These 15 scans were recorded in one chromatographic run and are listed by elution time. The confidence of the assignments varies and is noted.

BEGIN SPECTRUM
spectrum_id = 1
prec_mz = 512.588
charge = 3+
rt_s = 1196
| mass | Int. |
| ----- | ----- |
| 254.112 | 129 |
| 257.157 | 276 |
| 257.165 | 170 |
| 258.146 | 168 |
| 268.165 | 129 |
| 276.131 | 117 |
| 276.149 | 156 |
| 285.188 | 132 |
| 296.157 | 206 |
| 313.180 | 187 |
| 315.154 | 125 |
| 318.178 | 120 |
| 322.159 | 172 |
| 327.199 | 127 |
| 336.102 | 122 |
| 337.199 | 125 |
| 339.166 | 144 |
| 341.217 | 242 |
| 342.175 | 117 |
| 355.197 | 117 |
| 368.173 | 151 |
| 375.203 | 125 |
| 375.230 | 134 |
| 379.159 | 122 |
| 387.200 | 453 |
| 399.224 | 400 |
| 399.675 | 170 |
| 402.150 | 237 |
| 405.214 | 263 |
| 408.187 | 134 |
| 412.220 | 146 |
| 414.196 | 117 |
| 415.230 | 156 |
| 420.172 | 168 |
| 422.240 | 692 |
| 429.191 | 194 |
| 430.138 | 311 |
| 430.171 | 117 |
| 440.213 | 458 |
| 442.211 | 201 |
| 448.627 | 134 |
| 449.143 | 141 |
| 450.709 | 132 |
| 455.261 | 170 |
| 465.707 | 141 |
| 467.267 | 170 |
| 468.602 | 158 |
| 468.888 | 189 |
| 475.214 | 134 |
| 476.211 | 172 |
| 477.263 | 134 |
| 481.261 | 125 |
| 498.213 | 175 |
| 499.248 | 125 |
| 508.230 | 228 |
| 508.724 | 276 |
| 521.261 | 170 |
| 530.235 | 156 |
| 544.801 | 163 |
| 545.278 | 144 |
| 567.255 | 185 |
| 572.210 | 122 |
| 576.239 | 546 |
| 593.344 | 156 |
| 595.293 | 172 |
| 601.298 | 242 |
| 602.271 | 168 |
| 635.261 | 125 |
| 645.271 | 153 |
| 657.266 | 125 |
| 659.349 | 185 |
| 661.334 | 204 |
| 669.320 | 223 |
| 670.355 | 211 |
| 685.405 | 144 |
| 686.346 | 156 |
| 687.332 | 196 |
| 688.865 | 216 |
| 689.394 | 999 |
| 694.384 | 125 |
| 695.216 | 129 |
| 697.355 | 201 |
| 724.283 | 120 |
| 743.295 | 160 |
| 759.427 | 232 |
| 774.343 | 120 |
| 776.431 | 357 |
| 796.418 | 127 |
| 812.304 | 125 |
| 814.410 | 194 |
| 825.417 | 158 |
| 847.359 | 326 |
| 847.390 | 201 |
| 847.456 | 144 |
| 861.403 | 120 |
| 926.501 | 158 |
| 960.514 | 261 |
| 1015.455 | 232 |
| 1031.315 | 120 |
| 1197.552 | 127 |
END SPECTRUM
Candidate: C[Carbamidomethyl]SAEKPSSPAVFQK (confidence 0.90)
Chemical formula: C66H106N18O22S
Explained intensity: 29%
Matched peaks:
258.146: y2-NH3
268.165: internal PAV
355.197: internal EKP
375.203: internal VFQ
405.214: y3-NH3
422.240: y3
430.138: b4-H2O
440.213: internal PSSPA
508.230: b10^2
544.801: y10^2
576.239: b5
689.394: y6
743.295: b7-NH3
776.431: y7
847.359: b8
960.514: y9
1015.455: b10

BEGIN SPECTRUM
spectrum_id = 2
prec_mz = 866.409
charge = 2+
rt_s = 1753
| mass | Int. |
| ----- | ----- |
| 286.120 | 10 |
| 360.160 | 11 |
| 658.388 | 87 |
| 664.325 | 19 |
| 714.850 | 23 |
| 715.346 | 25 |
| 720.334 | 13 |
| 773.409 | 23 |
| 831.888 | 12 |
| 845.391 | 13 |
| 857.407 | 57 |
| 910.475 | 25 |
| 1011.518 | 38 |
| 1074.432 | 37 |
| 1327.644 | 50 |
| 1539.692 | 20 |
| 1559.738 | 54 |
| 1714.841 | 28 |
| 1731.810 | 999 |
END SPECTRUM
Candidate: ATMTC[Carbamidomethyl]GVTHDPSVTVR (confidence 0.90)
Chemical formula: C70H118N22O25S2
Explained intensity: 95%
Matched peaks:
286.120: b3-H2O
658.388: y6
664.325: y12^2
714.850: y13^2
715.346: y13^2 13C
773.409: y7
857.407: precursor-H2O^2
910.475: y8
1011.518: y9
1074.432: b10
1327.644: y12
1539.692: b15-H2O
1559.738: y14
1731.810: precursor

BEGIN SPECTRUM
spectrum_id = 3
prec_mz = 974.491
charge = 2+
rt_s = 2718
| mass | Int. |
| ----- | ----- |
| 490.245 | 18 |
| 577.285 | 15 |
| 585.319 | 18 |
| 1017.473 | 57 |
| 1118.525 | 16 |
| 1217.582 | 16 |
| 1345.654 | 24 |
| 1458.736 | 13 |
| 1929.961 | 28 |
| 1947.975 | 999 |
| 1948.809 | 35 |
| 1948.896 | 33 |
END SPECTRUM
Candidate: STTLSIQVTPEVDC[Carbamidomethyl]NRK (confidence 0.90)
Chemical formula: C80H138N24O30S
Explained intensity: 92%
Matched peaks:
490.245: b5
577.285: y4
585.319: b6-H2O
1017.473: y8
1118.525: y9
1217.582: y10
1345.654: y11
1458.736: y12
1947.975: precursor

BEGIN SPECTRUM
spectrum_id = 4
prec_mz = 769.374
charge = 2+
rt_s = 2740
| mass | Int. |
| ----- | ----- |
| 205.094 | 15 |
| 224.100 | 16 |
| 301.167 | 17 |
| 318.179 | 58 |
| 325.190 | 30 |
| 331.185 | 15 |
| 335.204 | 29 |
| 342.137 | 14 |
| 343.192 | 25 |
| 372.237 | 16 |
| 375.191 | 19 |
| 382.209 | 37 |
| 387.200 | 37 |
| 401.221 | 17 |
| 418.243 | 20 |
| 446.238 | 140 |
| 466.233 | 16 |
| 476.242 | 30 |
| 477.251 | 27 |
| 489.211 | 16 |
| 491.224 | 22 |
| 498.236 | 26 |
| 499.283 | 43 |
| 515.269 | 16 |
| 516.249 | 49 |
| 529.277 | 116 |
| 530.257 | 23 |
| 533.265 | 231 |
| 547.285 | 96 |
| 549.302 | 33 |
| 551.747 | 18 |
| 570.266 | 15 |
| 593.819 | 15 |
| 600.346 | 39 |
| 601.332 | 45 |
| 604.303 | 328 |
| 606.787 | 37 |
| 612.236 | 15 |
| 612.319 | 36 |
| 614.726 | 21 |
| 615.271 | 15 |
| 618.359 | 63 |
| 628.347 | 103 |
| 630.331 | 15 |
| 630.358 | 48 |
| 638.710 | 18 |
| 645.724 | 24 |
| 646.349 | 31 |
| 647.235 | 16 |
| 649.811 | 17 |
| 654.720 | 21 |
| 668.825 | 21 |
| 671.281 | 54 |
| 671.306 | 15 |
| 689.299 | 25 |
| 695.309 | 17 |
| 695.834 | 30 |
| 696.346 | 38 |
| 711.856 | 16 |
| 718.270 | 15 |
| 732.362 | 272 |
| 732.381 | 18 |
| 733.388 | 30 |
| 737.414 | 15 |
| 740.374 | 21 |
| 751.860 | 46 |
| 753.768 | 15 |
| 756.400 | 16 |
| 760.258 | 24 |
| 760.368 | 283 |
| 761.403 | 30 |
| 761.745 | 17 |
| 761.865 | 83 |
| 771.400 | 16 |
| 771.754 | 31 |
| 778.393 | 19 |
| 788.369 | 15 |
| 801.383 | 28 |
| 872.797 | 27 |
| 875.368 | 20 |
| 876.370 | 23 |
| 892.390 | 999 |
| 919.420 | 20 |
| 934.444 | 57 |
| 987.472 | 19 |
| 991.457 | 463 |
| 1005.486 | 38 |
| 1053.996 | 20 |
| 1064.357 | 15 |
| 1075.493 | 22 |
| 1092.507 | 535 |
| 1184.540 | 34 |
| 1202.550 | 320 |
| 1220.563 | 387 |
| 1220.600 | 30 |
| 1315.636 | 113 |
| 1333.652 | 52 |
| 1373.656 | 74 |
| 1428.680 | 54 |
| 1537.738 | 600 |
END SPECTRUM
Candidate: FGLQTVC[Carbamidomethyl]QAGTEAR (confidence 0.99)
Chemical formula: C64H104N20O22S
Explained intensity: 77%
Matched peaks:
205.094: b2
318.179: b3
375.191: y3
418.243: a4
446.238: b4
476.242: y4
489.211: internal QTVC[Carbamidomethyl]
516.249: y5-NH3
529.277: b5-H2O
530.257: b5-NH3
533.265: y5
547.285: b5
604.303: y6
618.359: a6
628.347: b6-H2O
646.349: b6
695.834: y13^2
732.362: y7
760.368: precursor-H2O^2
788.369: b7-H2O
875.368: y8-NH3
892.390: y8
934.444: b8
987.472: b9-H2O
991.457: y9
1005.486: b9
1075.493: y10-NH3
1092.507: y10
1202.550: y11-H2O
1220.563: y11
1315.636: y12-H2O
1333.652: y12
1373.656: y13-NH3
1537.738: precursor

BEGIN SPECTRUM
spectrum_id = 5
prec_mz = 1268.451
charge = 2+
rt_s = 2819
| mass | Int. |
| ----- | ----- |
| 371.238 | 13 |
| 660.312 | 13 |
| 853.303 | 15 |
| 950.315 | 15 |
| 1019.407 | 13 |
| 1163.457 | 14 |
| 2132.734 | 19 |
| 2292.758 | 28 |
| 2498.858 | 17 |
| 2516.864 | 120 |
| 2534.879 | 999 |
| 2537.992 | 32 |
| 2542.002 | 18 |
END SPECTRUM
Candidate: LMC[Carbamidomethyl]NGDYDC[Carbamidomethyl]EDGSDEDC[Carbamidomethyl]DPLR (confidence 0.60); else another sequence or form (confidence 0.40)
Matched peaks:
660.312: y5
1019.407: y8
1163.457: y10

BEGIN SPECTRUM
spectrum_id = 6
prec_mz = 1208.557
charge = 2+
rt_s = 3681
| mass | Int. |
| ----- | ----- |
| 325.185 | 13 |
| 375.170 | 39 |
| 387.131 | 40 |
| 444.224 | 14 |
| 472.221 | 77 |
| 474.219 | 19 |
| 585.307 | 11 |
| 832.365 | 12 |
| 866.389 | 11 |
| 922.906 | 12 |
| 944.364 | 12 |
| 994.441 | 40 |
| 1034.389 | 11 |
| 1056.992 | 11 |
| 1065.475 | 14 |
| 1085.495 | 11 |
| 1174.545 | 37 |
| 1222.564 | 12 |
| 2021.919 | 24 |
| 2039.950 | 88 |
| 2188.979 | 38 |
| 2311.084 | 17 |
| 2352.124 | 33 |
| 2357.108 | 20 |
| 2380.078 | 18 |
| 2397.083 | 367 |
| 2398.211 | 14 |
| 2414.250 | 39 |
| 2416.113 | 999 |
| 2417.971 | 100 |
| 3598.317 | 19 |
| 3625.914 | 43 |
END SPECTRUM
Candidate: NEM[Oxidation]PLSC[Carbamidomethyl]YQVLAQDC[Carbamidomethyl]TTELK (confidence 0.60); else another sequence or form (confidence 0.40)
Matched peaks:
866.389: y7
994.441: y8
1065.475: y9

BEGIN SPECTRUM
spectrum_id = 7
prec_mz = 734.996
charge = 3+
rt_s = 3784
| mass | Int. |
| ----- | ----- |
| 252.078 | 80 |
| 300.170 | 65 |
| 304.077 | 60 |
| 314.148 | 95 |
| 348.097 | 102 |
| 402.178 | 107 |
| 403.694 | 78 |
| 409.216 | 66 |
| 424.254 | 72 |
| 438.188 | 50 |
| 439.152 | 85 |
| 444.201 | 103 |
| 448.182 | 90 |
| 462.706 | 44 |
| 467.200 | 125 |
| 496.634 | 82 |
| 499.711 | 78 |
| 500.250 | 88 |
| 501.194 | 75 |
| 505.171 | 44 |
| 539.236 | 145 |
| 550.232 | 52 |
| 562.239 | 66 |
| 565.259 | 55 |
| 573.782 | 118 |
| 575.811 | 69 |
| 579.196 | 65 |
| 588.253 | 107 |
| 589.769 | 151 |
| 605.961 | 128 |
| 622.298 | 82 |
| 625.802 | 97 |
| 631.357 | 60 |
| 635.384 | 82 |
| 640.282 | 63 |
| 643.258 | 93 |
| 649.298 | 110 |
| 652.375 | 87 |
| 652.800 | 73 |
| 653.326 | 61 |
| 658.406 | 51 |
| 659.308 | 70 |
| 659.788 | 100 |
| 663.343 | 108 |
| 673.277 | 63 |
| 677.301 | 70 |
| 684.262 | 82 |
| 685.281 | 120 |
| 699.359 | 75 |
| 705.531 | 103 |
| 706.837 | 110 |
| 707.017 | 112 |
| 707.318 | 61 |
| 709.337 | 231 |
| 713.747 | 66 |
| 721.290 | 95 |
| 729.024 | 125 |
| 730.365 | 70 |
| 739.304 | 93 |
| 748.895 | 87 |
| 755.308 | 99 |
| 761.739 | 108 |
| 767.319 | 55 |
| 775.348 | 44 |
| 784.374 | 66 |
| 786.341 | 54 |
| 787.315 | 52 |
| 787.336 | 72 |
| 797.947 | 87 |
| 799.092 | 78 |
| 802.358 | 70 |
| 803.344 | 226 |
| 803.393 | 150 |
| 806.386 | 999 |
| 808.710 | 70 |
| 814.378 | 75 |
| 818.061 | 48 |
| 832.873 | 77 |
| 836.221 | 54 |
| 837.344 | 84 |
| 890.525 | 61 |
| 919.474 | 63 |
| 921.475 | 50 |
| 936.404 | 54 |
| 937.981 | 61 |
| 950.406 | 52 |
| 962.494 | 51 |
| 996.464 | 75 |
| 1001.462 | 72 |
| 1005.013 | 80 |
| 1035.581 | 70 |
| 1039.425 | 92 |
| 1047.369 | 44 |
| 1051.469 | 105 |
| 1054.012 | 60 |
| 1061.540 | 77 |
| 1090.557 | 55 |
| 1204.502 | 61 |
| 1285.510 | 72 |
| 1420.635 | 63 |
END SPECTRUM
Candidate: MHSINGYM[Oxidation]YGNLPGLTMC[Carbamidomethyl]K (confidence 0.90)
Chemical formula: C94H147N25O28S4
Explained intensity: 27%
Matched peaks:
402.178: b7^2
403.694: y7^2
438.188: y3
500.250: internal PGLTM
539.236: y4
565.259: b5-H2O
640.282: b6
709.337: y6
739.304: b13-NH3^2
767.319: b14-H2O^2
802.358: y14-NH3^2
803.344: b7
806.386: y7
832.873: b15^2
919.474: y8
1090.557: y10

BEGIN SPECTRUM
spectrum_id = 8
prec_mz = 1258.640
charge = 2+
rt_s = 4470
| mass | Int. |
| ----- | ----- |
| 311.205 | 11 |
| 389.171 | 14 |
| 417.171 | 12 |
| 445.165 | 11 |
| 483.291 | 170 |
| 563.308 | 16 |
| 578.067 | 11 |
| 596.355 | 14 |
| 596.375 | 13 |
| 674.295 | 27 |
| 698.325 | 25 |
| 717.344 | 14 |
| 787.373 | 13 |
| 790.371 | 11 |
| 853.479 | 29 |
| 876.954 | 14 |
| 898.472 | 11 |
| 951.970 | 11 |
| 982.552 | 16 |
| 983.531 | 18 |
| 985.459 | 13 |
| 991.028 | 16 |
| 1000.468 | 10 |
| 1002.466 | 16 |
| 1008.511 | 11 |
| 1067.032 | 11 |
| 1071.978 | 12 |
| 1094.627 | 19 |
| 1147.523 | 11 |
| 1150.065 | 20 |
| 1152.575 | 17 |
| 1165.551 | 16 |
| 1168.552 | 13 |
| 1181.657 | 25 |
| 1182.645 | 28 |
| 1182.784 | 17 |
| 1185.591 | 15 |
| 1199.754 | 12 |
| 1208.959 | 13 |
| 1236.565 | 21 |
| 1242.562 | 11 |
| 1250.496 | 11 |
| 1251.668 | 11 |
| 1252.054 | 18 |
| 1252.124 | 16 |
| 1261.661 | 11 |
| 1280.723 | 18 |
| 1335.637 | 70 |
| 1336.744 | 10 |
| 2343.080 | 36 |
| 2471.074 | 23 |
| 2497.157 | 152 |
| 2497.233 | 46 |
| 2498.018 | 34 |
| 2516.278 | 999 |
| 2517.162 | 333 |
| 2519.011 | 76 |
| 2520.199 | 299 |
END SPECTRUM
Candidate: ITESADVASQYAVSLQEQLPPAAK (confidence 0.90)
Chemical formula: C110H178N28O39
Explained intensity: 49%
Matched peaks:
483.291: y5
596.375: y6
698.325: b7-H2O
787.373: b8
853.479: y8
985.459: b10-NH3
1002.466: b10
1094.627: y10
1147.523: b11-H2O
1165.551: b11
1181.657: y11
1236.565: b12
1280.723: y12
1335.637: b13
2516.278: precursor

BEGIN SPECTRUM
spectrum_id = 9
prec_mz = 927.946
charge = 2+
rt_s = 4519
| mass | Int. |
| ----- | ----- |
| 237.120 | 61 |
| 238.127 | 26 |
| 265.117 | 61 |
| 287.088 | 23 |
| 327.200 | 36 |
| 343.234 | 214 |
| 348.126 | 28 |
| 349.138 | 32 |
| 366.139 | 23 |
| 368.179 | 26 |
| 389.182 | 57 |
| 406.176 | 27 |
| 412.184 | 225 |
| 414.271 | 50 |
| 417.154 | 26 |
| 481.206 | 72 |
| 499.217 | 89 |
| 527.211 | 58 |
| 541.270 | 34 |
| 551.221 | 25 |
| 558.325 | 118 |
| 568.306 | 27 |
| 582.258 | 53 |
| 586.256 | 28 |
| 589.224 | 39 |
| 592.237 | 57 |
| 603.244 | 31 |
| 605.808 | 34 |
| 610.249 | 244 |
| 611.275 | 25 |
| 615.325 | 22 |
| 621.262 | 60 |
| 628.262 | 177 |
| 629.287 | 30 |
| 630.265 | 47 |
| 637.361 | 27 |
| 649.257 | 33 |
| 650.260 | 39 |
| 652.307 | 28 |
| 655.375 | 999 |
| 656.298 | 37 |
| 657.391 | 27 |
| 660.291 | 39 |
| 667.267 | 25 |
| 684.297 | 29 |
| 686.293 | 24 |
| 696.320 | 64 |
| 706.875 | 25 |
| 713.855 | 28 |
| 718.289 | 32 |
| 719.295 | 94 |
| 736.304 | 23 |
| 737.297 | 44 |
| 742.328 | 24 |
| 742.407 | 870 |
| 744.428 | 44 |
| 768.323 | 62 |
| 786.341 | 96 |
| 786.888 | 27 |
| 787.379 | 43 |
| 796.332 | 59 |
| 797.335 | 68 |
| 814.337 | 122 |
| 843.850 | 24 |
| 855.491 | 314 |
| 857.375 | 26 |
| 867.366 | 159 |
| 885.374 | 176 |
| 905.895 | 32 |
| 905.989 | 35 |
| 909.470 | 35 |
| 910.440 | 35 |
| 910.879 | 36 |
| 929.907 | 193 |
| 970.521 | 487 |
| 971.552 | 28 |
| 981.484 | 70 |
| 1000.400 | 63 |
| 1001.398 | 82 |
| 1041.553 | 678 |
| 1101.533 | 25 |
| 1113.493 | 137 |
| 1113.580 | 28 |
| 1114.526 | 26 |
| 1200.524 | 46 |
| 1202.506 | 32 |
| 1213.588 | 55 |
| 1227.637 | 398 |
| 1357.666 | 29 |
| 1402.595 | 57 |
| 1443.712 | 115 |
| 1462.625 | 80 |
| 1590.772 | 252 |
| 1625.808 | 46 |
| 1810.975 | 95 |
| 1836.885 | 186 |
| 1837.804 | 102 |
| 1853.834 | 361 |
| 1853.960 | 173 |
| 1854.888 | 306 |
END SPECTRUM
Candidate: TYFSEWADLSPGSAPVK (confidence 0.99)
Chemical formula: C86H123N19O27
Explained intensity: 67%
Matched peaks:
237.120: a2
265.117: b2
343.234: y3
412.184: b3
414.271: y4
481.206: b4-H2O
499.217: b4
527.211: internal YFSE
558.325: y6
605.808: y12-NH3^2
610.249: b5-H2O
628.262: b5
637.361: y7-H2O
655.375: y7
713.855: y14-NH3^2
742.407: y8
786.341: a6
786.888: y15-H2O^2
787.379: y15-NH3^2
796.332: b6-H2O
814.337: b6
855.491: y9
857.375: a7
867.366: b7-H2O
885.374: b7
970.521: y10
1000.400: b8
1041.553: y11
1113.493: b9
1200.524: b10
1227.637: y12
1443.712: y14
1590.772: y15
1854.888: precursor

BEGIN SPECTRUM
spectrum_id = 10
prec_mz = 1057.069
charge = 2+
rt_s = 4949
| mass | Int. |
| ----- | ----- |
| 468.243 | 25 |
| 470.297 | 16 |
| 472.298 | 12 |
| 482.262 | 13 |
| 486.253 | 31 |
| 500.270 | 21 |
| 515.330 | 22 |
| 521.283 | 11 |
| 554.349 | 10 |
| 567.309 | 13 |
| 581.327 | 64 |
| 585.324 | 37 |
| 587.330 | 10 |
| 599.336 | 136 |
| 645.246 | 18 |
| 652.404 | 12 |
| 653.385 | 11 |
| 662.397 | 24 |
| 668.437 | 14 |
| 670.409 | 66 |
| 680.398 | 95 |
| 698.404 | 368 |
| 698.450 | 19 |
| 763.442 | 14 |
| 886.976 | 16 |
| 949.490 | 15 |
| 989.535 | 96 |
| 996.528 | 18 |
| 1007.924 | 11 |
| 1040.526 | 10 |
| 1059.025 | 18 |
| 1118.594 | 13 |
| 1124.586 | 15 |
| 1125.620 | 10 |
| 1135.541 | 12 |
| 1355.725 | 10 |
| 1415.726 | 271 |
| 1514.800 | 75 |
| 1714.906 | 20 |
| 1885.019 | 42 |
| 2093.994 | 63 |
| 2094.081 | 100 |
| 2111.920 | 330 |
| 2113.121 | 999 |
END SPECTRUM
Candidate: VELGSLVPNSQPETFINIR (confidence 0.99)
Chemical formula: C94H153N25O30
Explained intensity: 74%
Matched peaks:
468.243: b5-H2O
486.253: b5
515.330: y4
581.327: b6-H2O
599.336: b6
662.397: y5
670.409: a7
680.398: b7-H2O
698.404: b7
763.442: y6
989.535: y8
996.528: b10
1124.586: b11
1415.726: y12
1514.800: y13
1714.906: y15
1885.019: y17
2113.121: precursor

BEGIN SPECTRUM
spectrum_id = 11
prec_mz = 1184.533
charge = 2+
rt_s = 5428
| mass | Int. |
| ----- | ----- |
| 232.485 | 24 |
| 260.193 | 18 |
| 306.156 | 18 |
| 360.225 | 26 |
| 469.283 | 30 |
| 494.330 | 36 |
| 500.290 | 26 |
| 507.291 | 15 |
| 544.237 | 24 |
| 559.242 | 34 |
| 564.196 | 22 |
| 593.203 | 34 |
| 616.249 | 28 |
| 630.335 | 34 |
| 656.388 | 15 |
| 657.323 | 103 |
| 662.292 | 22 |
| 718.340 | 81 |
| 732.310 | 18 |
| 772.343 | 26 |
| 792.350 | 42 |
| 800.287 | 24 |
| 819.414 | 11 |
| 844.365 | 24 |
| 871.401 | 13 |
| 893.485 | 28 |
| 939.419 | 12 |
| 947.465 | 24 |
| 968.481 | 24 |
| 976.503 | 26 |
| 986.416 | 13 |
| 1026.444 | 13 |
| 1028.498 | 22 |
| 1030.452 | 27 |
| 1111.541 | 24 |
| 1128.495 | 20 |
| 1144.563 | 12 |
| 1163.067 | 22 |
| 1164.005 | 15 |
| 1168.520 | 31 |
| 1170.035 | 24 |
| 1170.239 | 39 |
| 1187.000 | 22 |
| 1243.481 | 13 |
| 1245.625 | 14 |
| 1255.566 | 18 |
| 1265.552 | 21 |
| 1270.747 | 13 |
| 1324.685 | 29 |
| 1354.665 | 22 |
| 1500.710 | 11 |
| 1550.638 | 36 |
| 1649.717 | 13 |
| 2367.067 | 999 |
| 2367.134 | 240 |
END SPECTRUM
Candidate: LWDIEDEEIDYEVNDALMR (confidence 0.90)
Chemical formula: C103H154N24O38S
Explained intensity: 10%
Protein: Multiple inositol polyphosphate phosphatase 1 (LOC110528965, A0A060W0P5)
Protein positions: 190-208
Matched peaks:
306.156: y2
657.323: b5
772.343: b6
947.465: y8
1026.444: y17-NH3^2
1030.452: b8
1550.638: b12
1649.717: b13

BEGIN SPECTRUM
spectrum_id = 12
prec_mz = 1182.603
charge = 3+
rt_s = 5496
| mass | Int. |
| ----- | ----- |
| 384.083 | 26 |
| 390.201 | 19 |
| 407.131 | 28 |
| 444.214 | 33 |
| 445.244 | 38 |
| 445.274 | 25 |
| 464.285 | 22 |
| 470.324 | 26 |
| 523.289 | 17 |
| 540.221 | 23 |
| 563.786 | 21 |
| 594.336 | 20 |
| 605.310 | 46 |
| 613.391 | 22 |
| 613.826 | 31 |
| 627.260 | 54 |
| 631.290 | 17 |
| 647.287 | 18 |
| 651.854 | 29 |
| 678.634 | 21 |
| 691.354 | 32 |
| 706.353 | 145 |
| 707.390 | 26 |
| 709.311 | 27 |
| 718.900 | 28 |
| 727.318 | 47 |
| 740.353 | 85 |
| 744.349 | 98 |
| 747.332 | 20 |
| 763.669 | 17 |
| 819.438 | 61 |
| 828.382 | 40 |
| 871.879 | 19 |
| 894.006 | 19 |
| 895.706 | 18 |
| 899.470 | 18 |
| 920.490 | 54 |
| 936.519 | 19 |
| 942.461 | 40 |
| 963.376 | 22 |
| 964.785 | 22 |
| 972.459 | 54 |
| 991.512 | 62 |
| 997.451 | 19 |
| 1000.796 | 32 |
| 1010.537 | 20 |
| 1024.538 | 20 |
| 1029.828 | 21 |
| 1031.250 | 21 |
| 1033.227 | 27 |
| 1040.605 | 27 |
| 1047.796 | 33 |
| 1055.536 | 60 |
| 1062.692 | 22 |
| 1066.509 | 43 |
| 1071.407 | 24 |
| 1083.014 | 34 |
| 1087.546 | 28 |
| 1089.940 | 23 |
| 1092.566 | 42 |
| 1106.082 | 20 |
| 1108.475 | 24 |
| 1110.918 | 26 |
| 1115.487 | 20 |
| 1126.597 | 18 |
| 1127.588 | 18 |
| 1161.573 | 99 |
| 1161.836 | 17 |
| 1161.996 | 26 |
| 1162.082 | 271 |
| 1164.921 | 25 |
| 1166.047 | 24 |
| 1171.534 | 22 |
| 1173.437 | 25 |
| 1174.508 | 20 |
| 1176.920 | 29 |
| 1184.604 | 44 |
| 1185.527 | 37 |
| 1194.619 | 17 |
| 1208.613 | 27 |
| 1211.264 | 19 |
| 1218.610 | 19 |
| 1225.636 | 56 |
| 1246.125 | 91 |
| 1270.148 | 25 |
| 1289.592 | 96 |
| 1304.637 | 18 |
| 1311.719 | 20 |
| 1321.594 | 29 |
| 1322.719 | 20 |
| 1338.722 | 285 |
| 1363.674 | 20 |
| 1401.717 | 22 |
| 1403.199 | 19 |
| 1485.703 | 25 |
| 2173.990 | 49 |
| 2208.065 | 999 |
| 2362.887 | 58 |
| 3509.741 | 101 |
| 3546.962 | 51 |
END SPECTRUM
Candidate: LDVGSNSAPTLAVLPPSSEELSSTTTATLTC[Carbamidomethyl]LANK (confidence 0.90)
Chemical formula: C150H253N39O57S
Explained intensity: 47%
Protein: Uncharacterized protein (GSONMT00017581001, A0A060YX59)
Protein positions: 25-59
Matched peaks:
445.274: y4
605.310: y5
627.260: internal PPSSEE
691.354: y13^2
706.353: y6
727.318: b8-NH3
744.349: b8
819.438: y7
920.490: y8
942.461: b10
991.512: y9
1055.536: b11
1092.566: y10
1176.920: precursor-NH3^3
1208.613: b13-NH3
1225.636: b13
1246.125: y24^2
1338.722: b14
1363.674: y13-H2O
1401.717: y27^2
2208.065: y21

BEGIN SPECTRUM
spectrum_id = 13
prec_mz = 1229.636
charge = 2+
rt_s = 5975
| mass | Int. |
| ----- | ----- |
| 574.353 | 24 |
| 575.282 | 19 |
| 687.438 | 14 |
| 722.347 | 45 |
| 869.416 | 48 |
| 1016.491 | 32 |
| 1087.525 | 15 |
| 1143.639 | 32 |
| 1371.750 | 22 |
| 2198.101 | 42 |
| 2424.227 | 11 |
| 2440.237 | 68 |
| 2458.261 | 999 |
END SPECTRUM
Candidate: IFGQEFFFADLNNDLIQSVIK (confidence 0.90)
Chemical formula: C116H172N26O33
Explained intensity: 94%
Matched peaks:
574.353: y5
575.282: b5
687.438: y6
722.347: b6
869.416: b7
1016.491: b8
1087.525: b9
1143.639: y10
1371.750: y12
2198.101: y19
2458.261: precursor

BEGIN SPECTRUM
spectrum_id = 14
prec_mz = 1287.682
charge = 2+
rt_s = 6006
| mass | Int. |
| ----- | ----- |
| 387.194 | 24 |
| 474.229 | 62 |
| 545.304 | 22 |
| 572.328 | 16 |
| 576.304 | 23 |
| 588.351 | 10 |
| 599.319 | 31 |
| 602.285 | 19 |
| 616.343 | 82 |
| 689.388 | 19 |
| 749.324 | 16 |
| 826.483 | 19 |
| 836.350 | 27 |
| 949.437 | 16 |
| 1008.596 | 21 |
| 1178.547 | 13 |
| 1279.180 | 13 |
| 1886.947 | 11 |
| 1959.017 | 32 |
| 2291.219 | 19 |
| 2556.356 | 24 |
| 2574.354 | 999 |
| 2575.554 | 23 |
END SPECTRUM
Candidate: ANVFLAPISISAVLTQLSM[Oxidation]GASPDR (confidence 0.90)
Chemical formula: C113H188N30O36S
Explained intensity: 91%
Protein: Serpin domain-containing protein (A0A8C7S5F6)
Protein positions: 66-90
Matched peaks:
387.194: y3
474.229: y4
545.304: b5
588.351: a6
599.319: b6-NH3
602.285: y6
616.343: b6
749.324: y7
826.483: b8
836.350: y8
949.437: y9
1008.596: b10-H2O
1178.547: y11
1279.180: precursor-NH3^2
1959.017: y19
2574.354: precursor

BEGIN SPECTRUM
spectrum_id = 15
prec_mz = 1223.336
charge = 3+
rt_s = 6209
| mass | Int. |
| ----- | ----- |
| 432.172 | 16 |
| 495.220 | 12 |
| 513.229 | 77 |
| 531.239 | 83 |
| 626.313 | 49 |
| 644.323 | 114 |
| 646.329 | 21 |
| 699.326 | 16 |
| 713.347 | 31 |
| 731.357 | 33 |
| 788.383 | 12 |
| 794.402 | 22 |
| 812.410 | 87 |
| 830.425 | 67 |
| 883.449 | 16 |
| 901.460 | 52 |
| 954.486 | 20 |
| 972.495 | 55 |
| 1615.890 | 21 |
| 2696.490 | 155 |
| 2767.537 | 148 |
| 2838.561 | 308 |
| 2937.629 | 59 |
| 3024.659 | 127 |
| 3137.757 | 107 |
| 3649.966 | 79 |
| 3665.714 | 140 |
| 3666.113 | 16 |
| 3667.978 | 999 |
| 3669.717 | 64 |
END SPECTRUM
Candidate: ETNSVISVAAPVSIIEVLTEPMLEIVPNDPLIHK (confidence 0.60); else another sequence or form (confidence 0.40)
Matched peaks:
432.172: b4
513.229: b5-H2O
531.239: b5
626.313: b6-H2O
644.323: b6
713.347: b7-H2O
731.357: b7
812.410: b8-H2O
830.425: b8
883.449: b9-H2O
901.460: b9
954.486: b10-H2O
972.495: b10
1615.890: y14
2696.490: y24
2767.537: y25
2838.561: y26
2937.629: y27
3024.659: y28
3137.757: y29
3667.978: precursor

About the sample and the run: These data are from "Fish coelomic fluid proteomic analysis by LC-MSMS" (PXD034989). Protease: trypsin. Instrument = timsTOF Pro.